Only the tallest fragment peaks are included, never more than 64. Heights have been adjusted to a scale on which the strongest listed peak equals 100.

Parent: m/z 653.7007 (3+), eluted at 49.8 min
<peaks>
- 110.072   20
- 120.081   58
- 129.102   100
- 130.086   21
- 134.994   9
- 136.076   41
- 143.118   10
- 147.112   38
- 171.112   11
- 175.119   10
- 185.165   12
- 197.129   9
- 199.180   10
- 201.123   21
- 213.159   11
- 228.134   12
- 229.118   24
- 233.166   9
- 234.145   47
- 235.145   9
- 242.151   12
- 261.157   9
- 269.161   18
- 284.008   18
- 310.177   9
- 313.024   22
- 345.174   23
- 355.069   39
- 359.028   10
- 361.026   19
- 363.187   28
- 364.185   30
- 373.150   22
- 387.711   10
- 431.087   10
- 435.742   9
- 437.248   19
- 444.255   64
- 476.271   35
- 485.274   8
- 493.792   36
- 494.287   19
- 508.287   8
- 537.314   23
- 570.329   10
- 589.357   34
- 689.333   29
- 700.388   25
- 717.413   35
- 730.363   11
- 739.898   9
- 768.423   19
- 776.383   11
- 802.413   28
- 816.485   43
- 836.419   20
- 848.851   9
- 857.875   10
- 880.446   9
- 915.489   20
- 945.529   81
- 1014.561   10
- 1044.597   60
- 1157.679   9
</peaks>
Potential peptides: {"KMDDKALLVEVQLLESK": 0.99}
Modified residues: none; Elemental formula: C86H151N21O28S; Monoisotopic mass: 1958.0758 Da; Cleavages seen: 11 of 16; Taxon: Homo sapiens; Neutral mass: 1958.080 Da; Stretches of unproven order: K1-A6
Fragment assignments: y1-18 (129.102); y1-17 (130.086); y1 (147.112); y2 (234.145); y2 iso1 (235.145); b6(2+) (345.174); y3 (363.187); y4 (476.271); y10-18(2+) (570.329); y5 (589.357); b6 (689.333); y6-17 (700.388); y6 (717.413); b7 (802.413); y7 (816.485); b8 (915.489); y8 (945.529); b9 (1014.561); y9 (1044.597); y10 (1157.679)

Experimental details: Biological source: Homo sapiens. The protease here was trypsin. The peptide ions were fragmented by HCD.